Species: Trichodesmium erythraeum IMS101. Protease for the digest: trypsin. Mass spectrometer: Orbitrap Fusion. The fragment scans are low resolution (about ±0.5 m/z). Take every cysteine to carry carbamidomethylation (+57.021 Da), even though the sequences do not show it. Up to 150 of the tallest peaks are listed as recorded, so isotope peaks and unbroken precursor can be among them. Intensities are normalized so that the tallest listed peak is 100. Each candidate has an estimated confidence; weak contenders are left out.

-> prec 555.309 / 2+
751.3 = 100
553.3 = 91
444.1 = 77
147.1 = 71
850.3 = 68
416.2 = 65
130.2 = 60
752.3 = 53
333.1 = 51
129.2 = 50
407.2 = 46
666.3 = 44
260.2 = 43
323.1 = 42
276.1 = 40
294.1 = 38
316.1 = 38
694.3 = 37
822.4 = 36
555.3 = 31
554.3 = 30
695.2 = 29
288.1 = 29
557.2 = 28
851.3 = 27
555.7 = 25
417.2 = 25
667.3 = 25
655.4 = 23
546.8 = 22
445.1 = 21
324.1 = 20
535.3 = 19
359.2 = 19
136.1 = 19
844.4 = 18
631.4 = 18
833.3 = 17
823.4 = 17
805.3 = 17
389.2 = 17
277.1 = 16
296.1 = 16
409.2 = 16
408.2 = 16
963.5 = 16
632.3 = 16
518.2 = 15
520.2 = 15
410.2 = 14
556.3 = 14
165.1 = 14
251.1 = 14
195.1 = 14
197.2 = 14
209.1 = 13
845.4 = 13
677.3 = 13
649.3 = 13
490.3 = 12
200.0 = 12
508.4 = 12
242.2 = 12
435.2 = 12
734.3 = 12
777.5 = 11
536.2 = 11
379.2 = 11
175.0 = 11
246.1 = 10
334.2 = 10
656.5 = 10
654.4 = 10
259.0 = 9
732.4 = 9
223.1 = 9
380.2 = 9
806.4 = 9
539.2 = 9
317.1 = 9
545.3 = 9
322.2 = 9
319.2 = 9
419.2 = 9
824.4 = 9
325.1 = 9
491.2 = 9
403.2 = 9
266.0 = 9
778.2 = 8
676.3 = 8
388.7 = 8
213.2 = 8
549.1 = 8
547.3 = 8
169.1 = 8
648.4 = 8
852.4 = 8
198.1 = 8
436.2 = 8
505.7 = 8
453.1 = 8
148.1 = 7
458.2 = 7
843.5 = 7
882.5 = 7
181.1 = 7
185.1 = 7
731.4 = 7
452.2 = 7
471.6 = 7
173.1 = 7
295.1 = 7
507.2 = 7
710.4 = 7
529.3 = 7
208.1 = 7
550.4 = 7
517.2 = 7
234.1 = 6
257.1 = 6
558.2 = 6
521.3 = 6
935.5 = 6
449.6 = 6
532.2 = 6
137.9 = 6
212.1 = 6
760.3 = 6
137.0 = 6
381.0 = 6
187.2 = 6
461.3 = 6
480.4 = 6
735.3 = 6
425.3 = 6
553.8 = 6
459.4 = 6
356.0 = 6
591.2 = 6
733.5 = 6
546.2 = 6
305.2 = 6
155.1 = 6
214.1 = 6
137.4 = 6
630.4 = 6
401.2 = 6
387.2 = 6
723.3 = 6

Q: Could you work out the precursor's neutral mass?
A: By the relation M = (m/z − 1.00728) × 2, M is 1108.603 Da.

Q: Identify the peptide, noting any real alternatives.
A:
1) [Gln->pyro-Glu]-QGFQLHGVLK (secure, 99%)

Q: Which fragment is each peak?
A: 147.1 (y1) | 260.2 (y2) | 359.2 (y3) | 416.2 (y4) | 553.3 (y5) | 666.3 (y6) | 169.1 (b2) | 316.1 (b3) | 444.1 (b4) | 694.3 (b6) | 751.3 (b7) | 850.3 (b8) | 963.5 (b9) | 242.2 (y2-H2O) | 648.4 (y6-H2O) | 649.3 (y6-NH3) | 539.2 (b5-H2O) | 676.3 (b6-H2O) | 677.3 (b6-NH3) | 734.3 (b7-NH3) | 288.1 (a3) | 529.3 (a5) | 935.5 (a9) | 417.2 (y4 M+1) | 445.1 (b4 M+1) | 667.3 (y6 M+1) | 735.3 (b7-NH3 M+1) | 752.3 (b7 M+1) | 851.3 (b8 M+1)

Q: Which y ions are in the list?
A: y1, y2, y3, y4, y5 and y6.

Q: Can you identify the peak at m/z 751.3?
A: The annotation at m/z 751.3 is b7, which stands for the first 7 residues (QGFQLHG), charge 1+.

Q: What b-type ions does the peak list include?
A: b2, b3, b4, b6, b7, b8 and b9.